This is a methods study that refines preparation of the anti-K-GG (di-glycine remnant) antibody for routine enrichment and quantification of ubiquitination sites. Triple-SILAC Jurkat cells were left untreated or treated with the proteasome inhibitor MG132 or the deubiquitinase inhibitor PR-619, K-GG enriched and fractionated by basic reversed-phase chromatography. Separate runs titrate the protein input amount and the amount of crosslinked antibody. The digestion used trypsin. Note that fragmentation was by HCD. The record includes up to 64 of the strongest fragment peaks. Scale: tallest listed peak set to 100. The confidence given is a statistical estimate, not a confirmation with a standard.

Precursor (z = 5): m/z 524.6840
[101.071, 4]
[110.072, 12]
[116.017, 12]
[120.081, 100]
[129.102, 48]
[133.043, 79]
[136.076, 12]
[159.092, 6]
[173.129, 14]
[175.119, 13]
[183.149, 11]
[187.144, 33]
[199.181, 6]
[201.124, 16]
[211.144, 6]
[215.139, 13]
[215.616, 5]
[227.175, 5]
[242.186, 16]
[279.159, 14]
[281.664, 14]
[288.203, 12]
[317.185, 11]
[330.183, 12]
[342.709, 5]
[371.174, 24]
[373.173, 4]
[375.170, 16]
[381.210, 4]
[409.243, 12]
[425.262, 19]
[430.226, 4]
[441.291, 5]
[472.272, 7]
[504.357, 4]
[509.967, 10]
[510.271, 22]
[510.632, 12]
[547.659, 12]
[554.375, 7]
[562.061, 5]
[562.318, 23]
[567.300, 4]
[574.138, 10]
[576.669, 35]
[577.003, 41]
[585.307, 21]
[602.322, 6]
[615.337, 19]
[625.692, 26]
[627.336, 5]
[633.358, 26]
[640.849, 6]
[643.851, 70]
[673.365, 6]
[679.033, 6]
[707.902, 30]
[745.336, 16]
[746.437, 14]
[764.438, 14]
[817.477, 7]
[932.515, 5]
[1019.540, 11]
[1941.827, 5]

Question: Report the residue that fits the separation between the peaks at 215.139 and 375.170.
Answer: A gap of 160.031 fits cysteine (C) with carbamidomethylation, residue mass 160.031.

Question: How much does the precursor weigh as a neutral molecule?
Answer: Result 2618.384 Da; calc: (m/z − 1.00728) × 5.

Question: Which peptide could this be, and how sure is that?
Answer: TLC[+57.0215]PLC[+57.0215]FSILKGPISDALAHHLR
Probability correct: 99%

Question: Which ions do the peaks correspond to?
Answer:
* 110.072 = Imm-H
* 120.081 = Imm-F
* 133.043 = Imm-C(cam)
* 173.129 = int(SI-CO)
* 175.119 = y1
* 183.149 = int(PL-CO)
* 187.144 = a2
* 199.181 = int(IL-CO)
* 201.124 = int(SI)
* 211.144 = int(PL)
* 215.139 = b2
* 227.175 = int(IL)
* 242.186 = int(LK)
* 281.664 = y4^2+
* 288.203 = y2
* 317.185 = y5^2+
* 371.174 = int(LC[+57.0215]P)
* 375.170 = b3
* 409.243 = y7^2+
* 425.262 = y3
* 472.272 = y13^3+
* 509.967 = y14^3+
* 510.271 = y9^2+
* 547.659 = y15^3+
* 562.318 = y4
* 567.300 = b5-H2O
* 576.669 = y16^3+
* 577.003 = y16^3+ M+1
* 585.307 = b5
* 615.337 = y11^2+
* 625.692 = y17^3+
* 633.358 = y5
* 643.851 = y12^2+
* 679.033 = y18^3+
* 707.902 = y13^2+
* 745.336 = b6
* 746.437 = y6
* 764.438 = y14^2+
* 817.477 = y7
* 932.515 = y8
* 1019.540 = y9